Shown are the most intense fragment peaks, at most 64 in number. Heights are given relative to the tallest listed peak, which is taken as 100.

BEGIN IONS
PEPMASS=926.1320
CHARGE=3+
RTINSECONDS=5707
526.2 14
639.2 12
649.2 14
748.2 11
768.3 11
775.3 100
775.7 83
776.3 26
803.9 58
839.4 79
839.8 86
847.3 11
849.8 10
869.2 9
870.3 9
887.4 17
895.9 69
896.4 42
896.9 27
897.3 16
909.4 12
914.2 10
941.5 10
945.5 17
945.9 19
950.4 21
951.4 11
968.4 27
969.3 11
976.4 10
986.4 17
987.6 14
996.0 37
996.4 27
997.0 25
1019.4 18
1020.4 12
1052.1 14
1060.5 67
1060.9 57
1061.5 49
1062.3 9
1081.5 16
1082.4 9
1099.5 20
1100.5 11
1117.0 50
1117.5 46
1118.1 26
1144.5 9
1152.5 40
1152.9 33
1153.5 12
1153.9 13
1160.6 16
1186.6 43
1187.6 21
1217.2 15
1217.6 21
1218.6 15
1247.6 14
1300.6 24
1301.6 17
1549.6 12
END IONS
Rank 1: ETIEAIETVLKPGQTFGDVFDMHAK 98%
Modifications: none
Chemical formula: C124H194N30O40S
Monoisotopic mass: 2775.3789 Da
Precursor error: -1.7 ppm
Backbone bonds with an ion: 12 of 24
Precursor neutral mass: 2775.374 Da
Assigned peaks: 526.2 = b5-H2O, 748.2 = y6, 768.3 = b7-H2O, 775.3 = y14++, 839.8 = y15++, 847.3 = y7, 887.4 = b8, 895.9 = y16++, 945.9 = y17++, 968.4 = b9-H2O, 969.3 = b9-H2O iso1, 986.4 = b9, 996.0 = y18++, 1019.4 = y9, 1020.4 = y9 iso1, 1060.5 = y19++, 1081.5 = b10-H2O, 1082.4 = b10-H2O iso1, 1099.5 = b10, 1100.5 = b10 iso1, 1117.0 = y20++, 1152.5 = y21++, 1217.6 = y22++, 1549.6 = y14

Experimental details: The sample was prepared from Rhizobium cf. leguminosarum. Recorded for this sample: material: whole cell lysate; treatment: sulfoquinovose. Digest: trypsin. Setup: LTQ Orbitrap Elite, CID. Low-resolution MS/MS; allow 0.5 m/z on fragment masses.